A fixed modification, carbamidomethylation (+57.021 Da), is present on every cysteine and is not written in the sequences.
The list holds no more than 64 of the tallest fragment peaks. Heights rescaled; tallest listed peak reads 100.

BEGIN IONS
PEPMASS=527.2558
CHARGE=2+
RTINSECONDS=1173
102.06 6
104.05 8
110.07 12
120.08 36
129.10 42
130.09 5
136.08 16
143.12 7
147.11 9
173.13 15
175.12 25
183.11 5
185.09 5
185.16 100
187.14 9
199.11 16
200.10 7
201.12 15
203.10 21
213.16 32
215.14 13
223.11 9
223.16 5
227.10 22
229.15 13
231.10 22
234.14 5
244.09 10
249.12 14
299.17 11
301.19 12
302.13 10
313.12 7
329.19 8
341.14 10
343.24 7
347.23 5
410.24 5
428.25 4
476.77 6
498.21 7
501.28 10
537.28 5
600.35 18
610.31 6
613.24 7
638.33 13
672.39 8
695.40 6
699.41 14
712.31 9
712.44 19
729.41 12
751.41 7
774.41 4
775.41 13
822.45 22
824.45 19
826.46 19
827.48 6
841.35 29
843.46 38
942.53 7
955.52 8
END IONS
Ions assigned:
m/z 175.12: y1
m/z 498.21: y3
m/z 613.24: y4
m/z 712.31: y5
m/z 841.35: y6
m/z 213.16: b2
m/z 185.16: a2
m/z 102.06: Imm-E
m/z 136.08: Imm-Y
Rank 1: LVEVDCYR (high)
Molecular formula: C45H72N12O15S; Precursor mass error: +0.9 ppm; Explained intensity: 26%; Precursor neutral mass: 1052.497 Da
Further peaks fit a co-eluting peptide: TEALTQSFR, charge 2, m/z 526.77; its peaks: b2 231.10, b3 302.13, y4 537.28, y5 638.33, y6 751.41, y7 822.45

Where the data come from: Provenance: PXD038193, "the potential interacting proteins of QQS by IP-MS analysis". Source species: Arabidopsis thaliana. The study looks for proteins that interact with QQS in Arabidopsis anthers at flower stages 12-15. Anthers from plants overexpressing tagged QQS (35S:QQS-Flag or 35S:QQS-GFP) and from wild type were immunoprecipitated with anti-FLAG or anti-GFP and analysed by MS. Wild type serves as the background control for each tag. Experimental condition: material: anthers; time: flower stage 12-15; genotype: QQS overexpression (35S:QQS-GFP); extract: anti-GFP immunoprecipitation. Proteolysis: trypsin. Spectra from LTQ, fragmentation method HCD.